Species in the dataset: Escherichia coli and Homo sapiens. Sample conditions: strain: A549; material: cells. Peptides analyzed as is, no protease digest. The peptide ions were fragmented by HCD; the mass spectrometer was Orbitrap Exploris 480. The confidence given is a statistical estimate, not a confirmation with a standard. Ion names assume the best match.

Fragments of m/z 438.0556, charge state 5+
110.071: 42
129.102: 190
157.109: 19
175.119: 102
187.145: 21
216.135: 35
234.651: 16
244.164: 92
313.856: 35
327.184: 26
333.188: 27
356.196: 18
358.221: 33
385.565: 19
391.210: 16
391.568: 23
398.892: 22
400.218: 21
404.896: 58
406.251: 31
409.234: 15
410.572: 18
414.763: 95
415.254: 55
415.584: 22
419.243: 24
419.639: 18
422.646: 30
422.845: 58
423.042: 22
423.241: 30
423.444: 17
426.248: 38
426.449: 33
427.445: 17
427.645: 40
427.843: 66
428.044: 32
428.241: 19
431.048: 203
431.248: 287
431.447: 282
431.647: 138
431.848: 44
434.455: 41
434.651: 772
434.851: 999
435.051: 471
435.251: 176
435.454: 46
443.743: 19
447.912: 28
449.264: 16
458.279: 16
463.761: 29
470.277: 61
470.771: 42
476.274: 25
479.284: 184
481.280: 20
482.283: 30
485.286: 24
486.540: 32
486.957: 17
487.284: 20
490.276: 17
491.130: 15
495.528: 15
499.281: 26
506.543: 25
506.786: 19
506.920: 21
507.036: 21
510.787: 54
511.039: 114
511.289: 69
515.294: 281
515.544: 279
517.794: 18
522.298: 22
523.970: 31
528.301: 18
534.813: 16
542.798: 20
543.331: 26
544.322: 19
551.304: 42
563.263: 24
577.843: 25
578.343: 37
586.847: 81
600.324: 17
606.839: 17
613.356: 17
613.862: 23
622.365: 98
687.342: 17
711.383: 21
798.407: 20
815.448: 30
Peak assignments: y(1)-H2O at 157.109, y(1) at 175.119, a(2) at 216.135, y(3) 2+ at 244.164, b(6)-NH3 2+ at 356.196, y(5) 2+ at 358.221, y(9) 3+ at 391.568, y(6)-NH3 2+ at 406.251, b(11) 3+ at 410.572, y(6) 2+ at 414.763, prec-H2O 5+ at 434.455, prec-NH3 5+ at 434.651, prec-NH3 5+ iso1 at 434.851, prec-NH3 5+ iso2 at 435.051, prec-NH3 5+ iso3 at 435.251, b(8)-NH3 2+ at 463.761, y(7)-H2O 2+ at 470.277, y(7)-NH3 2+ at 470.771, y(7) 2+ at 479.284, internal-RLSQ at 485.286, y(12) 3+ at 486.957, b(9)-NH3 2+ at 499.281, y(8)-NH3 2+ at 534.813, b(10)-NH3 2+ at 542.798, y(8) 2+ at 543.331, b(10) 2+ at 551.304, y(9)-H2O 2+ at 577.843, y(9)-NH3 2+ at 578.343, y(9) 2+ at 586.847, b(11)-NH3 2+ at 606.839, y(10)-H2O 2+ at 613.356, y(10)-NH3 2+ at 613.862, y(10) 2+ at 622.365, b(6)-NH3 at 711.383, b(7)-NH3 at 798.407, b(7) at 815.448
Candidate peptides: {"KDRLSQSKASKELVERRR": "99%"}
Modified residues: none; Monoisotopic mass: 2185.2403 Da; Mass error: +0.6 ppm; Explained intensity: 53%; Bonds covered: 10 of 17; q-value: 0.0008; Taxon: Homo sapiens; Order not fixed by the main ion series: K1-Q6, V14-E15